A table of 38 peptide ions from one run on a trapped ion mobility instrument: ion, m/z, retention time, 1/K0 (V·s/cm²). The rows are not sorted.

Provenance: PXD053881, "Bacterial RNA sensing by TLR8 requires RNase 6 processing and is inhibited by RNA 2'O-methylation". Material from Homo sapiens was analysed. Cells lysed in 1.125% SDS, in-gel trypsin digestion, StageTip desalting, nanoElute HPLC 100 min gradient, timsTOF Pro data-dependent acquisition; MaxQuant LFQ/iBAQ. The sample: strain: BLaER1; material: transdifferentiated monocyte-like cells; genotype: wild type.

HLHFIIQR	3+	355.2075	22.8	0.739
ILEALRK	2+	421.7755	29.8	0.786
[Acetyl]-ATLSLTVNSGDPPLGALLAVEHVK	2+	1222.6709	90.6	1.401
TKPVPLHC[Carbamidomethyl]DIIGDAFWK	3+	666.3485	65.8	0.861
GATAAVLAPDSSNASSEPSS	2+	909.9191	37.8	1.052
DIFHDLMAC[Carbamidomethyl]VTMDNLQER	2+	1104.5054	90.7	1.224
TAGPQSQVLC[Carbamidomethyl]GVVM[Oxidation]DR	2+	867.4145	47.8	1.070
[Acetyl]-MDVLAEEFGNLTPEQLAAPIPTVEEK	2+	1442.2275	95.3	1.501
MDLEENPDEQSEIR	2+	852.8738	38.8	1.055
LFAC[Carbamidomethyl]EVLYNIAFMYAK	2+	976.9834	94.2	1.165
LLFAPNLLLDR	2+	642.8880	85.4	0.957
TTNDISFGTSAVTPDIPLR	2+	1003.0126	74.9	1.164
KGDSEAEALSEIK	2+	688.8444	26.8	0.973
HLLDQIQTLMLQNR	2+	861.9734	79.4	1.081
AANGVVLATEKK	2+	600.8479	10.0	0.943
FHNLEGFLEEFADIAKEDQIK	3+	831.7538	89.7	1.056
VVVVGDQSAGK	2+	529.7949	12.6	0.859
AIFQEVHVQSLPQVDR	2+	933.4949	62.4	1.147
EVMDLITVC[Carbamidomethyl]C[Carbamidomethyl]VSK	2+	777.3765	68.1	1.012
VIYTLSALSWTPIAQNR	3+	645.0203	85.2	0.923
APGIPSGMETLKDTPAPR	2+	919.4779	48.8	1.162
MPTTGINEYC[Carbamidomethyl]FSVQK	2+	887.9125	58.5	1.094
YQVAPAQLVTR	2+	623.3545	42.5	0.931
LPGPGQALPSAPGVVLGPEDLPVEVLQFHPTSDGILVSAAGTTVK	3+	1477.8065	91.7	1.318
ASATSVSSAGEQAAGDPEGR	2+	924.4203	20.5	1.067
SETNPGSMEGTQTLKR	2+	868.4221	16.0	1.101
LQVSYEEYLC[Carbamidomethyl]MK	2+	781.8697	69.4	1.046
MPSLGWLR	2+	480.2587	69.1	0.804
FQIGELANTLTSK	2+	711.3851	73.2	0.986
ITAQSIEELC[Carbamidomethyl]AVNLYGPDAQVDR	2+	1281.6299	79.3	1.300
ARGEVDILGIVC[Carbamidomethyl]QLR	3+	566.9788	79.9	0.855
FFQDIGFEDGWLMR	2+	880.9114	88.0	1.096
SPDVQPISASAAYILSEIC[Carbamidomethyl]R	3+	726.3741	89.7	1.001
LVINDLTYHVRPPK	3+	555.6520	49.3	0.833
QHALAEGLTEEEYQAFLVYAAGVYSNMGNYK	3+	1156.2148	92.0	1.087
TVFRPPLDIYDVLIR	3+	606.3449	86.3	0.838
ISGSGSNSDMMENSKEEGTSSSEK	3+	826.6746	11.5	0.927
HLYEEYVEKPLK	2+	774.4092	32.1	1.085